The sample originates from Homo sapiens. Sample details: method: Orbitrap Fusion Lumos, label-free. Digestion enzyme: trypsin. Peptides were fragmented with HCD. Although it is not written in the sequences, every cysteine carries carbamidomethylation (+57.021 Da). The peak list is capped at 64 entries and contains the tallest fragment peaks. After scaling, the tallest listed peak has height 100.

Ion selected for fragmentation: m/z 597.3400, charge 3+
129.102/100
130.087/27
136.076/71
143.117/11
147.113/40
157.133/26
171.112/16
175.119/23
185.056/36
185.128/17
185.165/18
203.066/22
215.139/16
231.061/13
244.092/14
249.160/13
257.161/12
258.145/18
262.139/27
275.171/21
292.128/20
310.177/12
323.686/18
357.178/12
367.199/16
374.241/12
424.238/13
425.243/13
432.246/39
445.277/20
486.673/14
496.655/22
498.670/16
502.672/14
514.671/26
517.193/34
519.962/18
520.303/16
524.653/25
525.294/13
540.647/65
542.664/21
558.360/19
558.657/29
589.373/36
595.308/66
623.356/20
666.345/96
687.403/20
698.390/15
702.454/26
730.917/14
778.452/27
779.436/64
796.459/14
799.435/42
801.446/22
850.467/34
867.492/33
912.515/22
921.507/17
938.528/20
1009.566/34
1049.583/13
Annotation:
y1	147.113
y2	275.171
y3	374.241
y4	445.277
y5	558.360
y6	687.403
y7	801.446
b5	589.373
b6	702.454
y1-H2O	129.102
y1-NH3	130.087
y2-H2O	257.161
y2-NH3	258.145
imm(Y)	136.076
Peptide: KIYLAIESANELAVQK [99%]
Modified residues: none; Calculated monoisotopic mass: 1788.9985 Da; Error: -0.2 ppm; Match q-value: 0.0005; From protein: Probable ATP-dependent RNA helicase DDX46 (DDX46, Q7L014); Protein positions: 985-1000; Residues whose order the peaks leave open: K1-A5, E7-A9
Apparently also in the isolation window: DDPSKPVHLTAFLGYK (3+), giving b2 231.061, y2 310.177, y3 367.199, y6 698.390, y7 799.435, y8 912.515, y9 1049.583